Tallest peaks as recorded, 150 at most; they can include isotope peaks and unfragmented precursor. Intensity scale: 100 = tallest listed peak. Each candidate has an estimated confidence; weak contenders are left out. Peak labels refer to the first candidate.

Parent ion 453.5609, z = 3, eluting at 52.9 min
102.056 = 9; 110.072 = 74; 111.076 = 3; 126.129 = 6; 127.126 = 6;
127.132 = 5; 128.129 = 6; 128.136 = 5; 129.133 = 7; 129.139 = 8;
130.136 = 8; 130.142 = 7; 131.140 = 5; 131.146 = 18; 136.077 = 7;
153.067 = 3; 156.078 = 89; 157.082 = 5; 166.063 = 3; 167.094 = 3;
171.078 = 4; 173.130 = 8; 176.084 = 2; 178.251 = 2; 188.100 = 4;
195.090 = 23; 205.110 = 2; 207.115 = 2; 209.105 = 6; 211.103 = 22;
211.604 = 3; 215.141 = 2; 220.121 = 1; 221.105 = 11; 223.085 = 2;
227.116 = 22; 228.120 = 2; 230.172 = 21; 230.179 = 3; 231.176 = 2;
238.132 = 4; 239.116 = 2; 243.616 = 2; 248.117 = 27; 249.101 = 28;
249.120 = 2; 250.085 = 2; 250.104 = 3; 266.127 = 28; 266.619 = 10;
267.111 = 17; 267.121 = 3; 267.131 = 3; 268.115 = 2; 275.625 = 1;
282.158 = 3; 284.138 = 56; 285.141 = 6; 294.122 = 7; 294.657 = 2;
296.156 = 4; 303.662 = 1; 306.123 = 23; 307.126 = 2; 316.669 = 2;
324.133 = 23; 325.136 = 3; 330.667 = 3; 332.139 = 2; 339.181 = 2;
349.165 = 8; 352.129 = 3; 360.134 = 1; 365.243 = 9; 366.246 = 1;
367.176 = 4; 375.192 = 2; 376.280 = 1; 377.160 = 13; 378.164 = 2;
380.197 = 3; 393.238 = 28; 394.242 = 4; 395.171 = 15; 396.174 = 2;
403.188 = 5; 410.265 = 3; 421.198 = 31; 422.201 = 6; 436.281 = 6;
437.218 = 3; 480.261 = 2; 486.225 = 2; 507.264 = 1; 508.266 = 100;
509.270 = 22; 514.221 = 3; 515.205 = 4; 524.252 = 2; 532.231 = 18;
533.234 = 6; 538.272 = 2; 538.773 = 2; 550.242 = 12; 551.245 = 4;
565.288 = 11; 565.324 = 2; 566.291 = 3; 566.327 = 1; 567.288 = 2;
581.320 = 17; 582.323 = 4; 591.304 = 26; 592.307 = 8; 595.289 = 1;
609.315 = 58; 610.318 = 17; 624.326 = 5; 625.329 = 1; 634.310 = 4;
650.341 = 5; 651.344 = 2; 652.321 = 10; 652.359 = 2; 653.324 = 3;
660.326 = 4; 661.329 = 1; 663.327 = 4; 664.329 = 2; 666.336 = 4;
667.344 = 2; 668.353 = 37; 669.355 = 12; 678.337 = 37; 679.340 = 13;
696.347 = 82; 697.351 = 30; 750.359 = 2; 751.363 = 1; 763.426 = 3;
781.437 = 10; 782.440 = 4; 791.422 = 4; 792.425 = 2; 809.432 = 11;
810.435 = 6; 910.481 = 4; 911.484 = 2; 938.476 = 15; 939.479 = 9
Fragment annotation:
156.08 → y1 +H
227.12 → y2 +A
284.14 → y3 +G
421.20 → y4 +H
211.10 → y4++
550.24 → y5 +E
275.63 → y5++
663.33 → y6 +I
750.36 → y7 +S
393.24 → b1 +[+229.1629]-Y
508.27 → b2 +D
609.32 → b3 +T
696.35 → b4 +S
809.43 → b5 +I
938.48 → b6 +E
538.27 → b7++ +H
209.11 → y2-H2O
266.13 → y3-H2O
403.19 → y4-H2O
532.23 → y5-H2O
266.62 → y5-H2O++
591.30 → b3-H2O
678.34 → b4-H2O
791.42 → b5-H2O
365.24 → a1
581.32 → a3
668.35 → a4
781.44 → a5
910.48 → a6
167.09 → internal HG-CO
195.09 → internal HG
239.12 → internal EH-CO
249.10 → internal EH-H2O
267.11 → internal EH
306.12 → internal EHG-H2O
324.13 → internal EHG
380.20 → internal IEH
395.17 → internal EHGA
437.22 → internal IEHG
102.06 → E immonium
110.07 → H immonium
136.08 → Y immonium
230.17 → cleaved tag
126.13 → reporter ion
127.13 → reporter ion
127.13 → reporter ion
128.13 → reporter ion
128.14 → reporter ion
129.13 → reporter ion
129.14 → reporter ion
130.14 → reporter ion
130.14 → reporter ion
131.14 → reporter ion
131.15 → reporter ion
111.08 → H immonium isotope
157.08 → y1 isotope
211.60 → y4++ isotope
228.12 → y2 isotope
231.18 → cleaved tag isotope
250.10 → internal EH-H2O isotope
267.12 → y5-H2O++ isotope
268.12 → internal EH isotope
285.14 → y3 isotope
307.13 → internal EHG-H2O isotope
325.14 → internal EHG isotope
366.25 → a1 isotope
394.24 → b1 isotope
396.17 → internal EHGA isotope
422.20 → y4 isotope
509.27 → b2 isotope
533.23 → y5-H2O isotope
538.77 → b7++ isotope
551.25 → y5 isotope
582.32 → a3 isotope
592.31 → b3-H2O isotope
610.32 → b3 isotope
664.33 → y6 isotope
669.36 → a4 isotope
679.34 → b4-H2O isotope
697.35 → b4 isotope
751.36 → y7 isotope
782.44 → a5 isotope
792.43 → b5-H2O isotope
810.44 → b5 isotope
911.48 → a6 isotope
939.48 → b6 isotope
Assignment: [+229.1629]-YDTSIEHGAH (confidence 0.99)
Mass error: +10.5 ppm; Bonds covered: 9 of 9; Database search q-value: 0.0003; Taxon: Desulfitobacterium hafniense; Precursor neutral mass: 1357.661 Da; Residues the ladder does not order: none

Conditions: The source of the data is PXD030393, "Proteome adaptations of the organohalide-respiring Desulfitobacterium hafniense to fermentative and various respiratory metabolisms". Species of origin: Desulfitobacterium hafniense DCB-2. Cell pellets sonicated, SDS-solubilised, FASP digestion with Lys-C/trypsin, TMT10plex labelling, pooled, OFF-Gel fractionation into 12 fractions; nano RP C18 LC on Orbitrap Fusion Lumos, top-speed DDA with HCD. Sample details: strain: DCB-2; material: cells; extract: OFF-Gel peptide fraction; fraction: 04. The sample was digested using trypsin. The measurements used Orbitrap Fusion Lumos as the mass spectrometer and HCD for fragmentation.